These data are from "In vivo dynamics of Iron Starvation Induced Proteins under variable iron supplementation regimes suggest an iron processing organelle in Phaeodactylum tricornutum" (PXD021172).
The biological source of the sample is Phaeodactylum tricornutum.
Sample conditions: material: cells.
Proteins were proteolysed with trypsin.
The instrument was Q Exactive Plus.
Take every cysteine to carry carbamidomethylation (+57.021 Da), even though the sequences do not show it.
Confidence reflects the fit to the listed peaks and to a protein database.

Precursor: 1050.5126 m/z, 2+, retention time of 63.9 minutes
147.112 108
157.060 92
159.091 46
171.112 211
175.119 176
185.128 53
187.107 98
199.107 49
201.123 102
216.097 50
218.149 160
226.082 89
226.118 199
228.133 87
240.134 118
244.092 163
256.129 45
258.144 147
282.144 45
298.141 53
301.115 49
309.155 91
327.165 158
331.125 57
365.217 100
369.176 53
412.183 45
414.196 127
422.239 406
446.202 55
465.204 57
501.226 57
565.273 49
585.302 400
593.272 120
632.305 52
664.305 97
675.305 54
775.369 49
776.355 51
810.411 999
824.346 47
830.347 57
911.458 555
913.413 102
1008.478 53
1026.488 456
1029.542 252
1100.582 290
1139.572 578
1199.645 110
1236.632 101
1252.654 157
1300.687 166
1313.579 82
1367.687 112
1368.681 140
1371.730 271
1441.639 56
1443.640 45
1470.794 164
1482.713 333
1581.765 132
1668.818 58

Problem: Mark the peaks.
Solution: [(147.112, "y1"), (218.149, "y2"), (365.217, "y3"), (422.239, "y4"), (585.302, "y5"), (810.411, "y7"), (911.458, "y8"), (1026.488, "y9"), (1139.572, "y10"), (1252.654, "y11"), (1367.687, "y12"), (1482.713, "y13"), (1581.765, "y14"), (1668.818, "y15"), (171.112, "b2"), (258.144, "b3"), (201.123, "y2-17"), (1008.478, "y9-18"), (240.134, "b3-18"), (327.165, "b4-18"), (414.196, "b5-18"), (501.226, "b6-18"), (830.347, "b9-18"), (187.107, "SV internal"), (199.107, "TP internal"), (226.118, "PQ internal"), (446.202, "PQYG internal"), (593.272, "PQYGF internal"), (664.305, "PQYGFA internal"), (1368.681, "y12+i")]

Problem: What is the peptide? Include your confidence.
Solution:
#1 GLSSSSVDDILDTPQYGFAK, 99%

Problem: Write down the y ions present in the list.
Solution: y1, y2, y3, y4, y5, y7, y8, y9, y10, y11, y12, y13, y14 and y15.

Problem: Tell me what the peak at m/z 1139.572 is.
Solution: The peak at m/z 1139.572 comes from y10, that is, the last 10 residues (LDTPQYGFAK), charge 1+.

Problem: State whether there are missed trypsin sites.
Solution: Zero.